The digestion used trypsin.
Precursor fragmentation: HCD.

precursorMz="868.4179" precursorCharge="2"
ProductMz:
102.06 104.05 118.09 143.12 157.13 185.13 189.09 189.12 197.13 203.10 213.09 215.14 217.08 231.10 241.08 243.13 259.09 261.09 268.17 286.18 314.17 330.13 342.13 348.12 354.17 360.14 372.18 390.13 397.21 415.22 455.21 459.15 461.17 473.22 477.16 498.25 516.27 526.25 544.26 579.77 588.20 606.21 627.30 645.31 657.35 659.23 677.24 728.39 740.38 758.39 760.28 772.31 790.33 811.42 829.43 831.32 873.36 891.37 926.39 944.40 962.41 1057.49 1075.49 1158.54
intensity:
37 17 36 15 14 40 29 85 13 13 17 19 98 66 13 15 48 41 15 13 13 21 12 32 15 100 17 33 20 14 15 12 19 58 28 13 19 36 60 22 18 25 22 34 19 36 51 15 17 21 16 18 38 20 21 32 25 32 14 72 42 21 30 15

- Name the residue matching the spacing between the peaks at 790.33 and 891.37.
  Subtraction gives 101.04, which matches the residue mass of threonine (T) (101.05).

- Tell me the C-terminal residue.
  V (valine).

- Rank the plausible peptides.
  SEMEEALTAITEELAV, high, 99%

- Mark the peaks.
  * 118.09 = y1+
* 189.12 = y2+
* 217.08 = b2+
* 348.12 = b3+
* 477.16 = b4+
* 606.21 = b5+
* 677.24 = b6+
* 790.33 = b7+
* 891.37 = b8+
* 962.41 = b9+
* 1075.49 = b10+
* 459.15 = b4-H2O+
* 588.20 = b5-H2O+
* 659.23 = b6-H2O+
* 772.31 = b7-H2O+
* 873.36 = b8-H2O+
* 944.40 = b9-H2O+
* 1057.49 = b10-H2O+
* 1158.54 = b11-H2O+
* 189.09 = a2+
* 157.13 = int(AL-CO)
* 185.13 = int(AL)
* 197.13 = int(LT-H2O)
* 203.10 = int(TE-CO)
* 213.09 = int(TE-H2O)
* 215.14 = int(LT)
* 231.10 = int(TE)
* 241.08 = int(EE-H2O)
* 243.13 = int(EL)
* 259.09 = int(EE)
* 261.09 = int(EM)
* 268.17 = int(ALT-H2O)
* 286.18 = int(ALT)
* 314.17 = int(EAL)
* 330.13 = int(EEA)
* 342.13 = int(TEE-H2O)
* 354.17 = int(EEL-H2O)
* 360.14 = int(TEE)
* 372.18 = int(EEL)
* 390.13 = int(EME)
* 415.22 = int(EALT)
* 461.17 = int(MEEA)
* 473.22 = int(ITEE)
* 102.06 = E immonium
* 104.05 = M immonium

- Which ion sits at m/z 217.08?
  m/z 217.08: b2+, the first 2 residues (SE), charge 1+.